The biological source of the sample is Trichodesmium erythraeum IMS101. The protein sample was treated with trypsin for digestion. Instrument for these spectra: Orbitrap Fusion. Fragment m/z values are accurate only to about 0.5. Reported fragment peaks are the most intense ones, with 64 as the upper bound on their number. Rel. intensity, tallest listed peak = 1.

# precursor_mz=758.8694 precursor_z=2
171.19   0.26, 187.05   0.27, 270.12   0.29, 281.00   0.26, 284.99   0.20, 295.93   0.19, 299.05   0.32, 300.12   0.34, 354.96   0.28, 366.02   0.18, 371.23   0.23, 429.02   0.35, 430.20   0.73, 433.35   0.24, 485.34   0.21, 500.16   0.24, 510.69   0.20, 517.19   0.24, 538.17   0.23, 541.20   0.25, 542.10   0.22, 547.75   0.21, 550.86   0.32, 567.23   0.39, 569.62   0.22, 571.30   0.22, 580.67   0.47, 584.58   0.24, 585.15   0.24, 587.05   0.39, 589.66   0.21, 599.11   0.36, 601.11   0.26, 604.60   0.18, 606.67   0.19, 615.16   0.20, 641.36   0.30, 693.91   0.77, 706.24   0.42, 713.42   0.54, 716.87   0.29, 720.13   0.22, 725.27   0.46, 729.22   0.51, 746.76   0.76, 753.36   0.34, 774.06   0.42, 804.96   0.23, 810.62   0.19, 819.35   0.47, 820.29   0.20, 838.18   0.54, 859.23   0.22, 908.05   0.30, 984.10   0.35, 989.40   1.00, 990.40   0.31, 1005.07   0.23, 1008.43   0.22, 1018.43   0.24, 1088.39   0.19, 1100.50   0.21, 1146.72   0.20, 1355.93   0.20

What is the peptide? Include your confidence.
IGEEVGIC[+57.0215]TQPDAK (0.99)

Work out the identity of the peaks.
430.20	y4
819.35	y7
989.40	y9
1088.39	y10
171.19	b2
300.12	b3
585.15	b6
541.20	y5-NH3
641.36	y6-H2O
567.23	b6-H2O
500.16	a5
820.29	y7 isotope
990.40	y9 isotope

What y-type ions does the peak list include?
y4, y7, y9 and y10.

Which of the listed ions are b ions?
b2, b3 and b6.

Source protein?
D-fructose 1,6-bisphosphatase class 2/sedoheptulose 1,7-bisphosphatase (Tery_0948, Q117I5), residues 68 to 81.

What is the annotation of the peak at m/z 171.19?
At m/z 171.19: b2, corresponding to the first 2 residues (IG), charge 1+.